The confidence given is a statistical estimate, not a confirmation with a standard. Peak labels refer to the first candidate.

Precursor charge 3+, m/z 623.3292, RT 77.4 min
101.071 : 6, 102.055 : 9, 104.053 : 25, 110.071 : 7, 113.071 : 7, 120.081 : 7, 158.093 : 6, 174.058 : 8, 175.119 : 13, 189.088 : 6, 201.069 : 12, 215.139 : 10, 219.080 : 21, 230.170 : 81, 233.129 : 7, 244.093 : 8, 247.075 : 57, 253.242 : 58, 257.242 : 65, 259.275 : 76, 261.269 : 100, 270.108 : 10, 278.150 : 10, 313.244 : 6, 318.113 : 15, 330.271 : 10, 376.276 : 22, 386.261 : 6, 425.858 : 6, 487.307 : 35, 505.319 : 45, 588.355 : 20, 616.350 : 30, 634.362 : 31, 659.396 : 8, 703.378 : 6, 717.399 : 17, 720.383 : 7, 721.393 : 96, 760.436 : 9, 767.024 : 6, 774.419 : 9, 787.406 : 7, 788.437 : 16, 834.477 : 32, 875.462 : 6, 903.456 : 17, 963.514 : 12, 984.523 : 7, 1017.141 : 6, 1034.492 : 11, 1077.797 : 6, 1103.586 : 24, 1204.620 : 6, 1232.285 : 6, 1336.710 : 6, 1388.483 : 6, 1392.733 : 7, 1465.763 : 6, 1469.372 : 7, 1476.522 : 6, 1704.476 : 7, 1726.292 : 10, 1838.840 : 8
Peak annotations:
376.276  y1 +K[TMT6plex]
505.319  y2 +E
634.362  y3 +E
721.393  y4 +S
834.477  y5 +L
963.514  y6 +E
247.075  b2 +MD
318.113  b3 +A
487.307  y2-H2O
616.350  y3-H2O
703.378  y4-H2O
219.080  a2
588.355  internal-TEK[TMT6plex]
659.396  internal-ATEK[TMT6plex]
717.399  internal-TEK[TMT6plex]E
102.055  Imm-E
104.053  Imm-M
230.170  whole tag
Possible identities:
1. MDATEK[TMT6plex]ELSEEK[TMT6plex] [0.99]
Molecular formula: C73[13C]8H136N16[15N]2O29S
Calculated mass: 1866.9650 Da
Error: +0.4 ppm
Matched intensity: 46%
Organism: Mytilus galloprovincialis

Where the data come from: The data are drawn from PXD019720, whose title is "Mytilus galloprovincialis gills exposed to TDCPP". The material is from Mytilus galloprovincialis. Conditions of this sample: run type: fraction series; material: gills; mixed conditions: control, solvent control (acetone) and TDCPP 10 µg/L at 7 and 28 days; extract: high pH reversed-phase peptide fraction; fraction: fraction 1. Digestion enzyme: trypsin. The peptides were measured on LTQ Orbitrap Elite.